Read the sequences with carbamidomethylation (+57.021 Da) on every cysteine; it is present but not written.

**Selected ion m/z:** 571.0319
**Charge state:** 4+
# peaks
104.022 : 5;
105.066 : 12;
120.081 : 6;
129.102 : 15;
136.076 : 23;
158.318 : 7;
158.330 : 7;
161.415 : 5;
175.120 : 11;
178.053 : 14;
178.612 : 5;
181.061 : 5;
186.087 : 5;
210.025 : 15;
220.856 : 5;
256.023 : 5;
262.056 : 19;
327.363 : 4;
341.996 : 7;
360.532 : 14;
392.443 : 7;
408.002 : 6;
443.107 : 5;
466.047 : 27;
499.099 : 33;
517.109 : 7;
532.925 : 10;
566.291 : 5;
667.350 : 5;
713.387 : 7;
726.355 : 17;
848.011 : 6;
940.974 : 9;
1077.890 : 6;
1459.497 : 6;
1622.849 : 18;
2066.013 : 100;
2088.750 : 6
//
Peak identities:
ion	m/z
y18	2066.01
Y immonium	136.08
y14	1622.85
y1	175.12
y16++	940.97
y5	667.35
Suggested sequence: SQGQEEAEKLRATADYEVTR [probable]
Mods: none
Chemical formula: C94H153N29O37
Monoisotopic mass: 2280.0982 Da
Protein match: Modulator of FtsH protease HflC (hflC, P0ABC5)
Location: 240-259

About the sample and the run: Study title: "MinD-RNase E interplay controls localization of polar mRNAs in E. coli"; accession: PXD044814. Species sampled: Escherichia coli. Recorded for this sample: strain: chi1488 (minicell-producing); material: minicells (cell poles); extract: anti-GFP pull-down of MS2-GFP-bound RNA, on-bead tryptic digest. Digest: trypsin. The data come from Q Exactive Plus. Peaks come from MaxQuant's processed lists, in which most multiply charged fragments are given as 1+.